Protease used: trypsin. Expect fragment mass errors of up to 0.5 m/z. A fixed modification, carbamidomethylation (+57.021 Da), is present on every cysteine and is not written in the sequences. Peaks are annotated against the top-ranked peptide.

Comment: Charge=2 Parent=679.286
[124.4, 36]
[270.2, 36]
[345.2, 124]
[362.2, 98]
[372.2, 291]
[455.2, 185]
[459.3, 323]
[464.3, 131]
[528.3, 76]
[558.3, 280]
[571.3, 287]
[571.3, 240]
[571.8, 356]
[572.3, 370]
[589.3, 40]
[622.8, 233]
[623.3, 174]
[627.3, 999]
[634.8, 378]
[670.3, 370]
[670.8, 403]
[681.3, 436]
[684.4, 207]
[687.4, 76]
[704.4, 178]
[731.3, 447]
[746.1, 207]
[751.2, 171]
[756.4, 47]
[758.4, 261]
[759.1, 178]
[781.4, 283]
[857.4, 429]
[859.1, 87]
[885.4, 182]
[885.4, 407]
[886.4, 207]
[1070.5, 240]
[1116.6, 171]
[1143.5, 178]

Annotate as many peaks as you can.
464.3 y4; 627.3 y5; 756.4 y6; 885.4 y7; 1070.5 y9; 571.3 y10++; 345.2 b4; 731.3 b7; 270.2 b3-H2O; 455.2 b5-H2O; 670.3 p-H2O++; 886.4 y7 isotope

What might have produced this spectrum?
1. DTAGQEEYSAMR [0.99]

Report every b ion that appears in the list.
b4 and b7.

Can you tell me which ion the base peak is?
Ion: y5. m/z: 627.3. Corresponds to the last 5 residues (YSAMR), charge 1+.

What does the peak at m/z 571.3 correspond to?
m/z: 571.3 | Ion: y10++ | Description: the last 10 residues (AGQEEYSAMR), charge 2+